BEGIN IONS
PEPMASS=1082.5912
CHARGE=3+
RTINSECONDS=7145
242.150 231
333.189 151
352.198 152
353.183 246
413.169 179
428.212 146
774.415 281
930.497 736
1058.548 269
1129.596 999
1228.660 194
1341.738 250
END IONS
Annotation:
b2 242.150
y3 333.189
b3-18 352.198
b3-17 353.183
internal PEAD 413.169
internal DAQL 428.212
y7 774.415
y9 930.497
y10 1058.548
y11 1129.596
y12 1228.660
y13 1341.738
Sequence: QIQLNILEVKNPEADAQLVAQGVAEQLSAR [90%]
Modified residues: none
Precursor error: +3.1 ppm
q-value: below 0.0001
Source protein: Small ribosomal subunit protein uS3 (rpsC, A0A2T7WQT6)
Stretches of unproven order: Q1-I2, Q3-Q17, G22-V23, A24-L27, S28-R30

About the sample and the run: The material is from Microbacterium sp. LEw-1055. The sample: strain: Viu22. Digestion protease: trypsin. The instrument was Q Exactive HF.